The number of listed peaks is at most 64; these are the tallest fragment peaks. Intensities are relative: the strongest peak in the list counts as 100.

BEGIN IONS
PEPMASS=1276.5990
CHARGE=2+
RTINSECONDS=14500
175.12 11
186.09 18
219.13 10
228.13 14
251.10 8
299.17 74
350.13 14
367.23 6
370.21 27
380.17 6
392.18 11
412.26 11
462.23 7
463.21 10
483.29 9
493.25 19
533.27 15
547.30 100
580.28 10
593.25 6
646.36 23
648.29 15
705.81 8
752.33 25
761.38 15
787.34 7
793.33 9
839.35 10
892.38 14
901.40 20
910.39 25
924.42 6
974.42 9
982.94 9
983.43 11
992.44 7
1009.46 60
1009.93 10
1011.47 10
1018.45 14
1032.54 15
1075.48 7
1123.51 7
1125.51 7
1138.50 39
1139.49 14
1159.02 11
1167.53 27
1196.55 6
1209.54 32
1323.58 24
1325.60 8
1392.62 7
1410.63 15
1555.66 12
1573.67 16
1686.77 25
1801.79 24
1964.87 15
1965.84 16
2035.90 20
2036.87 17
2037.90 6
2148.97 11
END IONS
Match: ANHGLSGDSAVEANSYLDYAINALS - 0.99
Modifications: none | Formula: C109H166N30O41 | Theoretical neutral mass: 2551.1827 Da | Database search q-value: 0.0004 | Precursor neutral mass: 2551.183 Da
Peak labels: 186.09 (b2); 219.13 (y2); 228.13 (internal IN); 251.10 (internal SY); 299.17 (internal AIN); 350.13 (internal DYA); 370.21 (internal AINA); 380.17 (b4); 392.18 (internal YLD); 462.23 (internal YAIN); 463.21 (internal LDYA); 493.25 (b5); 580.28 (b6); 705.81 (b15++); 752.33 (b8); 787.34 (b16++); 839.35 (b9); 892.38 (b10-H2O); 901.40 (b18++); 910.39 (b10); 974.42 (b19-NH3++); 982.94 (b19++); 992.44 (b11-NH3); 1009.46 (b11); 1009.93 (b20-NH3++); 1018.45 (b20++); 1123.51 (b22-NH3++); 1138.50 (b12); 1159.02 (b23-NH3++); 1167.53 (b23++); 1209.54 (b13); 1323.58 (b14); 1392.62 (b15-H2O); 1410.63 (b15); 1555.66 (b16-H2O); 1573.67 (b16); 1686.77 (b17); 1801.79 (b18); 1964.87 (b19); 2035.90 (b20); 2148.97 (b21)

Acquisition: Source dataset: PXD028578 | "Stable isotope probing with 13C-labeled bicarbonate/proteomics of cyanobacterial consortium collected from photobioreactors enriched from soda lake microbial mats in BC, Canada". The sample was obtained from Phormidium sp. OSCR. Stable isotope probing with 13C-bicarbonate combined with metaproteomics was used to follow carbon transfer from the cyanobacterium Candidatus Phormidium alkaliphilum to heterotrophic members of an alkaliphilic soda-lake consortium. Cultures from a stirred photobioreactor received 2% 13C bicarbonate under a 16:8 h light:dark cycle. Samples were taken initially and at the end of each day and night over two days. Sample conditions: material: cell pellet; treatment: 13C-bicarbonate (2% 13C); setting: stirred photobioreactor, 16:8 h light:dark. Digestion enzyme: trypsin. MS instrument: Q Exactive | fragmentation: HCD.